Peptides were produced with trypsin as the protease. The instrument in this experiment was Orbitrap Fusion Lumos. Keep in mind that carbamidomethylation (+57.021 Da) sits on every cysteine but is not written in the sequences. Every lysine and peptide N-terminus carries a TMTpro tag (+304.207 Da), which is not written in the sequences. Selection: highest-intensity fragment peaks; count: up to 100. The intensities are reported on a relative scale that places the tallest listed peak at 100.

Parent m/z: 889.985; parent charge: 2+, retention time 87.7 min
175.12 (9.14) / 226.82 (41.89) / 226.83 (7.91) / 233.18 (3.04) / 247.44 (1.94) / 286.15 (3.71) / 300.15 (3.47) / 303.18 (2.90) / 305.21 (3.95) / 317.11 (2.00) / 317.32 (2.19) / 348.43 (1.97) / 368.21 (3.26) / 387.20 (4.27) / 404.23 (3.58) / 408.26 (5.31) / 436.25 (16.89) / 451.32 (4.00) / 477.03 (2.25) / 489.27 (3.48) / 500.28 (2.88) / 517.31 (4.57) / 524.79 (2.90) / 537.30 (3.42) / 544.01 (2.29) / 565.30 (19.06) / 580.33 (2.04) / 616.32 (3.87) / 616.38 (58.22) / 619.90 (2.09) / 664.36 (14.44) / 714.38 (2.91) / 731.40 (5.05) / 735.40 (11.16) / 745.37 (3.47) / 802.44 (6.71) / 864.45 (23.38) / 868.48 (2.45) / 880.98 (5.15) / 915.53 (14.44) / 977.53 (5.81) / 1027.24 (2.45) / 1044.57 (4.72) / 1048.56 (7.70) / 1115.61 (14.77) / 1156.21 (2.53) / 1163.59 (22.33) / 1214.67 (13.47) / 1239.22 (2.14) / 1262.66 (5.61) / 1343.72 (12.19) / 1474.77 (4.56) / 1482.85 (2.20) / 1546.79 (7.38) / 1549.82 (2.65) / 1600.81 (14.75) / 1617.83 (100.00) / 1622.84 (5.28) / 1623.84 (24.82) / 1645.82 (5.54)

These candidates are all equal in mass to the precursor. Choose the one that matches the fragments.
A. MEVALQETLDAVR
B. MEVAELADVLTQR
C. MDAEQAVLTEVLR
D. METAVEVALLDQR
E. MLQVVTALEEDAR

MEVAELADVLTQR, labeled B. Counting the matched b and y ions gives 9 for A, 21 for B, 3 for C, 6 for D and 3 for E.

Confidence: near certain
Fragment ions: y(1) 175.12, y(2)-NH3 286.15, int EVA 300.15, y(2) 303.18, intact tag 305.21, y(3)-NH3 387.20, y(3) 404.23, a(1) 408.26, b(1) 436.25, y(4)-NH3 500.28, y(4) 517.31, a(2) 537.30, b(2) 565.30, y(5) 616.38, b(3) 664.36, y(6)-NH3 714.38, y(6) 731.40, b(4) 735.40, y(7) 802.44, b(5) 864.45, parent-H2O++ 880.98, y(8) 915.53, b(6) 977.53, y(9) 1044.57, b(7) 1048.56, y(10) 1115.61, b(8) 1163.59, y(11) 1214.67, b(9) 1262.66, y(12) 1343.72